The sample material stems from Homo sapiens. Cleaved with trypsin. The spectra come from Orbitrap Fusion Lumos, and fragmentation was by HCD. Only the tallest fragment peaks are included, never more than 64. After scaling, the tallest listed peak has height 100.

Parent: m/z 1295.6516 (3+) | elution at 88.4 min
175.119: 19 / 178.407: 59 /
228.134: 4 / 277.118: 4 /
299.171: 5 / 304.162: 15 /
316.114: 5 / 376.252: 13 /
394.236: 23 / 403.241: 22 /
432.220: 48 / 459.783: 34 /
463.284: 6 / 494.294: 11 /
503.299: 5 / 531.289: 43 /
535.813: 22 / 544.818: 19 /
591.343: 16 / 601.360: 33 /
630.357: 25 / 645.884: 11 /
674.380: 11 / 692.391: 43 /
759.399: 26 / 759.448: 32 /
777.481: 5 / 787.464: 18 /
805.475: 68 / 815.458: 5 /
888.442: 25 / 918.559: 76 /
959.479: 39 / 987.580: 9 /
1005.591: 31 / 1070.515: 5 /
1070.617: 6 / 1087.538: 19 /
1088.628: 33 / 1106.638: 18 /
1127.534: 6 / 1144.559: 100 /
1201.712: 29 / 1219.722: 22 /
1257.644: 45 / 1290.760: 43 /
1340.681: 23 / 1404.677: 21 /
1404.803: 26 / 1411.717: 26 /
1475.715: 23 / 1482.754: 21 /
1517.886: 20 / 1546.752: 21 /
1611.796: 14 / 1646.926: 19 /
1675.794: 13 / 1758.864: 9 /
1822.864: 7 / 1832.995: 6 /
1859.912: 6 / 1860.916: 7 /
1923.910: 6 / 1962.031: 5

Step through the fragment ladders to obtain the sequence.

The precursor at m/z 1295.6516, charge 3+, has a neutral mass of 3883.933 Da.

y ions read from the C-terminal end; the starting point is water plus a proton (19.018):
y1 175.119: +156.101 = R
y2 304.162: +129.043 = E
y3 432.220: +128.058 = Q
y4 531.289: +99.069 = V
y5 630.357: +99.068 = V
y6 759.399: +129.042 = E
y7 888.442: +129.043 = E
y8 959.479: +71.037 = A
y9 1087.538: +128.059 = Q
y10 1144.559: +57.021 = G
y11 1257.644: +113.085 = L/I
y12 1404.677: +147.033 = M(+15.99)
y13 1475.715: +71.038 = A
y14 1546.752: +71.037 = A
y15 1675.794: +129.042 = E
y16 1822.864: +147.070 = F
y17 1923.910: +101.046 = T
Last y ion to whole peptide (MH+): 1961.03 = a gap, not read here

b ladder (N-terminus first), start = proton (1.007):
b1 376.252: +375.245 = A with the terminal +304.21
b2 463.284: +87.032 = S
b? 591.343: +128.059 = perhaps Q, or A + G (order unknown)
b? 692.391: +101.048 = T
b? 805.475: +113.084 = L/I
b? 918.559: +113.084 = L/I
b? 1005.591: +87.032 = S
b? 1106.638: +101.047 = T
b? 1219.722: +113.084 = L/I
b? 1290.760: +71.038 = A
b? 1404.803: +114.043 = N
b? 1517.886: +113.083 = L/I
b? 1646.926: +129.040 = E
b? 1832.995: +186.069 = perhaps W, or A + D, or E + G (order unknown)
b? 1962.031: +129.036 = E

That gives [TMTpro]-AS[128.059 Da]TLLSTLANLE[186.069 Da]ETFEAAM[Oxidation]LGQAEEVVQER; these steps do not settle the rest. I and L are not distinguished.

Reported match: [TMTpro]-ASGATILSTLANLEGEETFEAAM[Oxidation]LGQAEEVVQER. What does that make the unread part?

The gap of 128.059 is GA, calculated 128.059.
The gap of 186.069 is GE, calculated 186.064.
Peptide mass: 3883.932 Da (calculated).

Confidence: almost certain
Annotated peaks: 175.12 is y1; 228.13 is internal-NL; 277.12 is internal-FE; 299.17 is internal-LAN; 304.16 is y2; 316.11 is internal-EGE; 376.25 is b1; 432.22 is y3; 463.28 is b2; 531.29 is y4; 591.34 is b4; 630.36 is y5; 674.38 is b5-H2O; 692.39 is b5; 759.40 is y6; 777.48 is a6; 787.46 is b6-H2O; 805.48 is b6; 888.44 is y7; 918.56 is b7; 959.48 is y8; 987.58 is b8-H2O; 1005.59 is b8; 1070.52 is y9-NH3; 1087.54 is y9; 1088.63 is b9-H2O; 1106.64 is b9; 1127.53 is y10-NH3; 1144.56 is y10; 1201.71 is b10-H2O; 1219.72 is b10; 1257.64 is y11; 1290.76 is b11; 1340.68 is y12-CH4SO; 1404.68 is y12; 1404.80 is b12; 1411.72 is y13-CH4SO; 1475.72 is y13; 1482.75 is y14-CH4SO; 1517.89 is b13; 1546.75 is y14; 1611.80 is y15-CH4SO; 1646.93 is b14; 1675.79 is y15; 1758.86 is y16-CH4SO; 1822.86 is y16; 1833.00 is b16; 1859.91 is y17-CH4SO; 1860.92 is y17-CH4SO isotope; 1923.91 is y17; 1962.03 is b17